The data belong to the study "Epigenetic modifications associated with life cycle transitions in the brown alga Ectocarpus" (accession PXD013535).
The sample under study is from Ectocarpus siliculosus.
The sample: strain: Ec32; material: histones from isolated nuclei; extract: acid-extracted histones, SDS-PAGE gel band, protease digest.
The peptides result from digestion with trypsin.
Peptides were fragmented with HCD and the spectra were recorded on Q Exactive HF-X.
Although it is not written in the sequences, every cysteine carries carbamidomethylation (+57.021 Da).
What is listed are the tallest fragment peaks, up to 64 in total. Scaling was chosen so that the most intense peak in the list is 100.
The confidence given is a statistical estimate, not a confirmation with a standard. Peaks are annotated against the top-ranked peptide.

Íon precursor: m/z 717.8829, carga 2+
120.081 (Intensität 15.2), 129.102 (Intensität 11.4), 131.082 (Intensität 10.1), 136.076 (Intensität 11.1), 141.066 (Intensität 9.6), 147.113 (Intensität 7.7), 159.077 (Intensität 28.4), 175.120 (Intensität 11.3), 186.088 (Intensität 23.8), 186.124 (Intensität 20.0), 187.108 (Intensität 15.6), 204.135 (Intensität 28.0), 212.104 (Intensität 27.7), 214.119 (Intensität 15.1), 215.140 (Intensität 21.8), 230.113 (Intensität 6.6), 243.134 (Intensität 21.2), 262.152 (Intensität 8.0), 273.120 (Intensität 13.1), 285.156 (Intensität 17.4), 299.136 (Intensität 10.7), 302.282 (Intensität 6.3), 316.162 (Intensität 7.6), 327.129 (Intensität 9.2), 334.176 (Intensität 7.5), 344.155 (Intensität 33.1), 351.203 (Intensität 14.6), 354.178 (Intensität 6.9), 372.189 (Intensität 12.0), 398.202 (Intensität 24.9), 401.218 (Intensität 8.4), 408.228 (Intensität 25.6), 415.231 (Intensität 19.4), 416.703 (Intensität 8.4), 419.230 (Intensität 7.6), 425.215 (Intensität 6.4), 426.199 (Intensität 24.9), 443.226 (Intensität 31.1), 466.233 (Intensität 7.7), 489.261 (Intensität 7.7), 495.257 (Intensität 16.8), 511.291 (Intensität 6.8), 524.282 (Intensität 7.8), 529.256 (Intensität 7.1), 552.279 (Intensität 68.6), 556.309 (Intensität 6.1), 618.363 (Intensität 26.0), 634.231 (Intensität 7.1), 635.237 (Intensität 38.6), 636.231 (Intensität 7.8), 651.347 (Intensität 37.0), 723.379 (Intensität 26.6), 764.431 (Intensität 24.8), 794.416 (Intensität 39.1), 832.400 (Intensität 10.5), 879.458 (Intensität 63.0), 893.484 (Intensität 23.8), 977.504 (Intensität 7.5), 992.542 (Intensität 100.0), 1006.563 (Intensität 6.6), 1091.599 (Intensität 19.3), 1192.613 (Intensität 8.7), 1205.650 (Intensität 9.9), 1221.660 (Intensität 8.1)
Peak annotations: [(147.11, "y1 +K"), (204.14, "y2 +G"), (351.20, "y3 +F"), (408.23, "y4 +G"), (495.26, "y5 +S"), (552.28, "y6 +G"), (651.35, "y7 +V"), (764.43, "y8 +L"), (879.46, "y9 +D"), (992.54, "y10 +L"), (1205.65, "y12 +NV"), (159.08, "b2 +AS"), (230.11, "b3 +A"), (344.16, "b4 +N"), (443.23, "b5 +V"), (556.31, "b6 +L"), (129.10, "y1-H2O"), (186.12, "y2-H2O"), (187.11, "y2-NH3"), (334.18, "y3-NH3"), (141.07, "b2-H2O"), (212.10, "b3-H2O"), (327.13, "b4-NH3"), (425.22, "b5-H2O"), (426.20, "b5-NH3"), (131.08, "a2"), (316.16, "a4"), (415.23, "a5"), (186.09, "int. AN"), (273.12, "int. SAN"), (285.16, "int. ANV"), (372.19, "int. SANV"), (120.08, "F immonium")]
Call: ASANVLDLVGSGFGK
Probability: 99%
PTMs: none
Calculated monoisotopic mass: 1433.7514 Da
Mass error: -0.1 ppm
Share of listed intensity explained: 64%
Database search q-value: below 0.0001
Taxon: Ectocarpus siliculosus
Observed mass: 1433.751 Da
Order not fixed by the main ion series: A1-S2
Likely interfering peptide: VNQNAAYAVSGALVAAQYVSR, charge 3, m/z 718.04; its peaks: y1 175.12, b2 214.12, y2 262.15, y4 524.28, y6 723.38, y7 794.42, b8 832.40, y8 893.48, y9 1006.56, y12 1221.66